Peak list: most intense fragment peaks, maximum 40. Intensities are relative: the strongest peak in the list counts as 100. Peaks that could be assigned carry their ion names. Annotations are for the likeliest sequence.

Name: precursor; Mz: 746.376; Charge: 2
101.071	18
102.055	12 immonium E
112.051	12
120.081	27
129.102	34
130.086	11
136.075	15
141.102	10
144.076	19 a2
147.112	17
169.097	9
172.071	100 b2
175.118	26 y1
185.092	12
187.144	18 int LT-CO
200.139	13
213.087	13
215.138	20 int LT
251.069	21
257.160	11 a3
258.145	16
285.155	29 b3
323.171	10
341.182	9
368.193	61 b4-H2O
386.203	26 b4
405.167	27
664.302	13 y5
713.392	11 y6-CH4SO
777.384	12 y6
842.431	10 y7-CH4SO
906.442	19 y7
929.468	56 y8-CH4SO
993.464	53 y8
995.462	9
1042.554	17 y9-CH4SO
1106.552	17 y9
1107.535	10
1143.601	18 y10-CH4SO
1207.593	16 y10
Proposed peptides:
1. (cam)-GGLTISELNEM(ox)VR | 75%
2. something else | 25%

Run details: The sample material stems from Chlorella vulgaris. Conditions of this sample: material: whole cells; treatment: spark discharge; extract: pellet; time: directly processed. Peptides were produced with trypsin as the protease. Setup: Q Exactive, HCD.